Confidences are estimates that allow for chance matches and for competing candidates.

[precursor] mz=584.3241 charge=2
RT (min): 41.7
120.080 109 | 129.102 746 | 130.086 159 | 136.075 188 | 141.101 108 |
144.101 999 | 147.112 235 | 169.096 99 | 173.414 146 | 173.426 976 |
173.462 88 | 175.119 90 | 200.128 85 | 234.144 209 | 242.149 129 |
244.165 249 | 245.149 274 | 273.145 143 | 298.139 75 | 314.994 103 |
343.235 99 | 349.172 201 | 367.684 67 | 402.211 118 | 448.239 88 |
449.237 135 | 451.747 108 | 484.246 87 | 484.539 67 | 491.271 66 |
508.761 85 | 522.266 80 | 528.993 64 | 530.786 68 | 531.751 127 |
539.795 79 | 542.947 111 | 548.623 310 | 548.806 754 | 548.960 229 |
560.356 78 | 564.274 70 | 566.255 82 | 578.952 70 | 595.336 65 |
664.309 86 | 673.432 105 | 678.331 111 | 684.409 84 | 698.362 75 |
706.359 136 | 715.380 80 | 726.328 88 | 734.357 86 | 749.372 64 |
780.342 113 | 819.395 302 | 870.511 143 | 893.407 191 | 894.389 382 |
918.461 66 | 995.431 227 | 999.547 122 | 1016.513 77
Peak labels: y1 at 147.112, y5 at 684.409, y6 at 870.511, y7 at 999.547, y8^2+ at 548.806, b2 at 169.096, b3 at 298.139, b4 at 484.246, y1-H2O at 129.102, y1-NH3 at 130.086, y7-H2O^2+ at 491.271, y8-H2O^2+ at 539.795, a2 at 141.101, K[Carboxymethyl]VY internal at 449.237, imm(F) at 120.080, imm(Y) at 136.075
Candidate: APEK[Carboxymethyl]VYFKK
How sure: more likely than not

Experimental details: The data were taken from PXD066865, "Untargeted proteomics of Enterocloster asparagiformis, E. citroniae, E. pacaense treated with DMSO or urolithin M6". Sample conditions: material: cell lysate; treatment: vehicle (DMSO); time: 4 h. Protease used: trypsin. Source instrument: Orbitrap Fusion.